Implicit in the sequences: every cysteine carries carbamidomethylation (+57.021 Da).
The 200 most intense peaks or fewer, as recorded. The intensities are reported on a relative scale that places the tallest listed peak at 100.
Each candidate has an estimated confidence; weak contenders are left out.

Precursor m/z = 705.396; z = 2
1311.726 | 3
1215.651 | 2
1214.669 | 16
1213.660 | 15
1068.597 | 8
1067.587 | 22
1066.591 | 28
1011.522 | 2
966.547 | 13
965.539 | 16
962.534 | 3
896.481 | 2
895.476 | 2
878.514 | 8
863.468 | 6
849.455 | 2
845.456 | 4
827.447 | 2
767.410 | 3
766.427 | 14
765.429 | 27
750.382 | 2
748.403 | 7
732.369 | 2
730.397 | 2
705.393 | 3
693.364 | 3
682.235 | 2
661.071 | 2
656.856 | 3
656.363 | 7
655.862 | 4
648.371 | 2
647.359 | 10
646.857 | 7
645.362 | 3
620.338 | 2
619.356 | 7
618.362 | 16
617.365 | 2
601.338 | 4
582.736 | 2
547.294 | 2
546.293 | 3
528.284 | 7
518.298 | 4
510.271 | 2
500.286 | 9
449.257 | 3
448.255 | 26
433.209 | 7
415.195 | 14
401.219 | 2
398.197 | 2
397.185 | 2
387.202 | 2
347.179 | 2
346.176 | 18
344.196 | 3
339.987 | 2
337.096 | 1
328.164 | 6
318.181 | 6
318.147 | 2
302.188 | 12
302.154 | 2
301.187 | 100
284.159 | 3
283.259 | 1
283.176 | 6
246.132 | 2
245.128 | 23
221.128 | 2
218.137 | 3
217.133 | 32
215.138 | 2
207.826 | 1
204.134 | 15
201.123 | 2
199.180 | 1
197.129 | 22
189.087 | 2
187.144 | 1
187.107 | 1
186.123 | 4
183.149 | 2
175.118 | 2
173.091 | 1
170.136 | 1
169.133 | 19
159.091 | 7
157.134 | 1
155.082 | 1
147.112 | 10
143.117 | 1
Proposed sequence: VPFTSIFGLFPGK
Probability correct: 0.50
Also possible: VPFTSLFGLFPGK - 0.50
The I/L forms fit the peaks equally well.
Matched peaks, taking the likeliest candidate: 147.112 -> y1; 155.082 -> int PG; 169.133 -> a2; 170.136 -> a2 isotope; 186.123 -> y2-18; 187.107 -> y2-17; 189.087 -> int TS; 197.129 -> b2; 201.123 -> int SI; 204.134 -> y2; 217.133 -> int PF-28; 218.137 -> int PF-28 isotope; 245.128 -> int PF; 246.132 -> int PF isotope; 283.176 -> y3-18; 284.159 -> y3-17; 301.187 -> y3; 302.188 -> y3 isotope; 318.181 -> int IFG; 328.164 -> int PFT-18; 344.196 -> b3; 346.176 -> int PFT; 347.179 -> int PFT isotope; 433.209 -> int PFTS; 448.255 -> y4; 449.257 -> y4 isotope; 546.293 -> int PFTSI; 547.294 -> int PFTSI isotope; 601.338 -> y6-17; 617.365 -> a6; 618.362 -> y6; 645.362 -> b6; 646.857 -> y12-18^2+; 647.359 -> y12-18^2+ isotope; 655.862 -> y12^2+; 693.364 -> int PFTSIF; 705.393 -> parent^2+; 748.403 -> y7-17; 765.429 -> y7; 766.427 -> y7 isotope; 849.455 -> b8; 878.514 -> y8; 962.534 -> b9; 965.539 -> y9; 966.547 -> y9 isotope; 1066.591 -> y10; 1067.587 -> y10 isotope; 1068.597 -> y10 2nd isotope; 1213.660 -> y11; 1214.669 -> y11 isotope

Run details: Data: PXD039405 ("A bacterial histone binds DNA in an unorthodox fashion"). Conditions of this sample: organism: Bdellovibrio bacteriovorus; material: cells; extract: whole cell extract; method: Q Exactive, HCD, 120 min gradient. Peptides were generated by digestion with trypsin. For these spectra the fragmentation method was HCD.